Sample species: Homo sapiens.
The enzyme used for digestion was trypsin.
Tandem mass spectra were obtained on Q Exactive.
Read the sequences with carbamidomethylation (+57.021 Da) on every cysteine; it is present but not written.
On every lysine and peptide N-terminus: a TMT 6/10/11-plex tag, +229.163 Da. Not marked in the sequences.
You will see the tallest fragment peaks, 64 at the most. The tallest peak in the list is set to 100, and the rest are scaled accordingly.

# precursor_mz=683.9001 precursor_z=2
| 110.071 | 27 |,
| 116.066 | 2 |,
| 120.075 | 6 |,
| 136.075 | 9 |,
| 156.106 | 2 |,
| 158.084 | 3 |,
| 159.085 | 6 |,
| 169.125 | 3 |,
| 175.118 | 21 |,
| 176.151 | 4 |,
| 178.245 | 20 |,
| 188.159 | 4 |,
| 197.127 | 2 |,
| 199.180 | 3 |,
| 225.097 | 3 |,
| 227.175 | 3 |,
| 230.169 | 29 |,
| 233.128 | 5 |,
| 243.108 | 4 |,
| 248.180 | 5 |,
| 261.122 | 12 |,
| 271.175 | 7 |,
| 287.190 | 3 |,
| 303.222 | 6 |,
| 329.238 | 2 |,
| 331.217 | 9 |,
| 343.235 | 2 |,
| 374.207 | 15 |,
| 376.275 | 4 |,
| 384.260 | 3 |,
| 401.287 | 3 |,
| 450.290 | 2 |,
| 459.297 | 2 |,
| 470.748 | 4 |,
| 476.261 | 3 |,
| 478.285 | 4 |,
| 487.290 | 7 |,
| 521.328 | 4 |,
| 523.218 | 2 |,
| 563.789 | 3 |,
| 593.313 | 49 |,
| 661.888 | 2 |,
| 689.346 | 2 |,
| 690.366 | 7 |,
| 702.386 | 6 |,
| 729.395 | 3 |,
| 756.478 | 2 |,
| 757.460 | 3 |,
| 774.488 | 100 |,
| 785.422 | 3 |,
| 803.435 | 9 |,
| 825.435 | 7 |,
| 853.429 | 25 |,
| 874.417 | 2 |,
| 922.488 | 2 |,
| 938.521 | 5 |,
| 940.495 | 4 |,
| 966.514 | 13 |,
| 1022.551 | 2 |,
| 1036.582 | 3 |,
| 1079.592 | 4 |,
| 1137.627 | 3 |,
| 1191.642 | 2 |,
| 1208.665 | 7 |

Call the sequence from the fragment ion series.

Precursor at m/z 683.9001 and 2+, hence neutral mass 1365.786 Da.

Start at 19.018 (water plus a proton) and follow the y series from the C-terminus:
y1 175.118: +156.100 = R
y3 401.287: +226.169 = maybe L/I + L/I
y ion 774.488: +373.201 = a gap of unknown composition
y ion 1036.582: +262.094 = a gap, perhaps D + F, or M + M
Last y ion to whole peptide (MH+): 330.21 = T with the terminal +229.16

The b series is read from the N-terminus and starts from a proton (1.007):
b1 331.217: +330.210 = T with the terminal +229.16
b2 478.285: +147.068 = F
b3 593.313: +115.028 = D
b4 690.366: +97.053 = P
b5 853.429: +163.063 = Y
b6 966.514: +113.085 = L/I
b7 1079.592: +113.078 = L/I
From the final b ion to the whole peptide (MH+ minus water): 269.19 = a gap, perhaps L/I + R

Given the precursor mass, the b ion at 1079.592 and the y ion at 175.118 break bonds that are 113.09 apart: L/I

For the matched peptide, TFDPYIIIR, the calculated mass is 1365.786 Da. Note that the steps do not separate L from I.

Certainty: 0.99
Interpreted peaks:
175.118,y1
401.287,y3
774.488,y6
1036.582,y8
331.217,b1
478.285,b2
593.313,b3
690.366,b4
853.429,b5
966.514,b6
1079.592,b7
271.175,y2-NH3
384.260,y3-NH3
757.460,y6-NH3
303.222,a1
450.290,a2
825.435,a5
938.521,a6
199.180,internal-II-CO
227.175,internal-II
233.128,internal-PY-CO
261.122,internal-PY
374.207,internal-PYI
487.290,internal-PYII
523.218,internal-FDPY
136.075,imm Y
230.169,whole tag